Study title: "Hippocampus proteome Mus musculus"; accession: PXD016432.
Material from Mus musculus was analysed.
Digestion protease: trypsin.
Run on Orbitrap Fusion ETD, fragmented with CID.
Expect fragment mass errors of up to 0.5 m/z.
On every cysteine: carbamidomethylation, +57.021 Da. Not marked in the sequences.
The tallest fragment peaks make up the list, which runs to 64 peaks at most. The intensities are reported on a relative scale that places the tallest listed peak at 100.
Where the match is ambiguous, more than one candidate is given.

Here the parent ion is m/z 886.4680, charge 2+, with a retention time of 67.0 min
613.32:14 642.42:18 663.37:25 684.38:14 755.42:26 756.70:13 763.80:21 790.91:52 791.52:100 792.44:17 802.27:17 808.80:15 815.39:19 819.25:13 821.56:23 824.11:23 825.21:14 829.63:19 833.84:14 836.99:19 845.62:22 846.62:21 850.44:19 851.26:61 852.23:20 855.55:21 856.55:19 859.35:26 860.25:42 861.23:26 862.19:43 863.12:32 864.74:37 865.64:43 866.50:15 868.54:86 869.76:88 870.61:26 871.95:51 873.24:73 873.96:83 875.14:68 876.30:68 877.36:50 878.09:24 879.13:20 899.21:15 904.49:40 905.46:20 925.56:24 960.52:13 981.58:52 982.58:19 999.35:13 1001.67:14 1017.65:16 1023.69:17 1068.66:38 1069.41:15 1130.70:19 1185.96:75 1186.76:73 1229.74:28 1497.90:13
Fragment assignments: 663.37: y5, 791.52: y6, 904.49: y7, 1017.65: y8, 1130.70: y9, 1229.74: y10, 821.56: y14^2, 642.42: b6, 755.42: b7, 868.54: b8, 981.58: b9, 1497.90: b13, 850.44: b8-H2O, 792.44: y6 iso1, 905.46: y7 iso1, 982.58: b9 iso1
What it could be:
  (+43.01)-SDPSIVLLLQCDIQK, 85%
Mods: carbamylation on the N-terminus
Precursor error: +1.6 ppm
Bonds covered: 8 of 14
Source protein: Visinin-like protein 1 (Vsnl1, P62761)
Position in protein: 177-191
Stretches of unproven order: D2-I5, C11-I13, Q14-K15